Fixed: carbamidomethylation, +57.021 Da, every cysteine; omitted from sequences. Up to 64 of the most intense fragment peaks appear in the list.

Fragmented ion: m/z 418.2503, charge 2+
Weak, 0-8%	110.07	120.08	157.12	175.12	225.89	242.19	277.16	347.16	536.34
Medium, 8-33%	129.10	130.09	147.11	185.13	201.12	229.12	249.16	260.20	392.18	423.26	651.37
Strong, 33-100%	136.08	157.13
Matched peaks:
  157.13 a2
  136.08 imm. Y
  651.37 y5
  229.12 internal ID
  392.18 internal DIY
  129.10 y1-H2O
  147.11 y1
  260.20 y2
  201.12 internal ID-CO
  423.26 y3
  249.16 internal IY-CO
  185.13 b2
  130.09 y1-NH3
  536.34 y4
  242.19 y2-H2O
  277.16 internal IY
Peptide: AIDIYLK [0.99]
Modifications: none | Elemental formula: C40H66N8O11 | Explained intensity: 93% | Cleavages seen: 5 of 6 | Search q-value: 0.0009

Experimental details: The sample derives from Solanum lycopersicum. The sample: strain: Micro-Tom; material: stamens from 10 mm floral buds. Enzyme used for proteolysis: trypsin. Mass spectrometer: Q Exactive.